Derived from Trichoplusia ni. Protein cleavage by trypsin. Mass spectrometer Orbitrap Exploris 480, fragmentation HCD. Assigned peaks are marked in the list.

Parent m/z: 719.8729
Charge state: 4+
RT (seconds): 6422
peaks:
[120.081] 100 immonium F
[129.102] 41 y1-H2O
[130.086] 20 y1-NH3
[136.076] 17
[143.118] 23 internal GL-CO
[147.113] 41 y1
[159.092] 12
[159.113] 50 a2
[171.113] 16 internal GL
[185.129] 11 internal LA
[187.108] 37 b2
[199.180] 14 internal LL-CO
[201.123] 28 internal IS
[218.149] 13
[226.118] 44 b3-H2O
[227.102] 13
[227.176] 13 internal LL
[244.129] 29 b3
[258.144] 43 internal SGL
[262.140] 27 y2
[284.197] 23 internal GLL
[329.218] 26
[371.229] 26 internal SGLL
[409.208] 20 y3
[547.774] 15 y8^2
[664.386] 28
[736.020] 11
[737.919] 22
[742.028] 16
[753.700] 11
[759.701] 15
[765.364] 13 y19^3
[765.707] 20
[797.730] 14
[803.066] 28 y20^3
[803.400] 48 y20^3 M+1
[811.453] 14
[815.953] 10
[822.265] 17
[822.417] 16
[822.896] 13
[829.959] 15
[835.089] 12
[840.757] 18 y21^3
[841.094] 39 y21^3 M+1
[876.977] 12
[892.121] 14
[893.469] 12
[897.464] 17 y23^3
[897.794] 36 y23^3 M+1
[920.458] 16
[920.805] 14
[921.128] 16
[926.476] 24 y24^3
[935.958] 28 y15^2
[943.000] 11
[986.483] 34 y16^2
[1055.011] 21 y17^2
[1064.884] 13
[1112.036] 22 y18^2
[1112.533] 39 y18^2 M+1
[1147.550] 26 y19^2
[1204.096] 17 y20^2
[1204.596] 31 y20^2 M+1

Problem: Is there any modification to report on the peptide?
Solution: Yes, record carbamidomethylation on C19.

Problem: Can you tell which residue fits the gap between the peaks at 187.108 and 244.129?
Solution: The interval measures 57.021 and matches glycine (G), residue mass 57.021.

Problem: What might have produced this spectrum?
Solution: VSGLLLANHTNISSLFDRC[Carbamidomethyl]LQQFDK, confident

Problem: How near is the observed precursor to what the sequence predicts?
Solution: The theoretical m/z is 719.8735, which gives an error of -0.9 ppm.

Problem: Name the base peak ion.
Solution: Peak at m/z 120.081, assigned immonium F: the immonium ion of phenylalanine.